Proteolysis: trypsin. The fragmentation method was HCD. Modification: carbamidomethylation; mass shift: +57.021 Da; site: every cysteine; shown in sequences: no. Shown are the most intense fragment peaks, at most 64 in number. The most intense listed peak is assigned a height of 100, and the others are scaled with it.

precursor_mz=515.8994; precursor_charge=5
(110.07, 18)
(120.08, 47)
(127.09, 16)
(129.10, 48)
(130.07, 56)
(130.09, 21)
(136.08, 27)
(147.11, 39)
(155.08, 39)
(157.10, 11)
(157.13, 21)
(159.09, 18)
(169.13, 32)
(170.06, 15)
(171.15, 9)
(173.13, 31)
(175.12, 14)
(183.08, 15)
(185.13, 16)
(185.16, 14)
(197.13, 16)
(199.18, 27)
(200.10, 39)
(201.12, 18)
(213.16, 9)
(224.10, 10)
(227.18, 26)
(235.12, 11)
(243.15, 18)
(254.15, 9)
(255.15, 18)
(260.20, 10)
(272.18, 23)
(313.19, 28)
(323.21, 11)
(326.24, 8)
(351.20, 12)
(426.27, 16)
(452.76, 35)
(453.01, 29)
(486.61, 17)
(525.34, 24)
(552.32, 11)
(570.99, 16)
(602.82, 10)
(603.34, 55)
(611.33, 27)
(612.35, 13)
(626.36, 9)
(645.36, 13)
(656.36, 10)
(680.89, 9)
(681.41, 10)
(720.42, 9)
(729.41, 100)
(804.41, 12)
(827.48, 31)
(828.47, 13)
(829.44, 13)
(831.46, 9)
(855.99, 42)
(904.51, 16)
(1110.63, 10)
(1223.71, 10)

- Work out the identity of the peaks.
  147.11	y1+ +K
260.20	y2+ +L
1110.63	y9+
1223.71	y10+ +L
680.89	y11++ +H
729.41	y12++ +P
486.61	y12+++
827.48	y14++ +PV
855.99	y15++ +G
570.99	y15+++
904.51	y16++ +P
603.34	y16+++
200.10	b2+ +AQ
313.19	b3+ +L
426.27	b4+ +L
525.34	b5+ +V
129.10	y1-H2O+
130.09	y1-NH3+
720.42	y12-H2O++
183.08	b2-NH3+
254.15	int. GPV
326.24	int. LLV
351.20	int. PGPV
110.07	immonium H

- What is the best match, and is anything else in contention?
  1. AQLLVVGSPGPVPHLELSDRHLLK | 0.99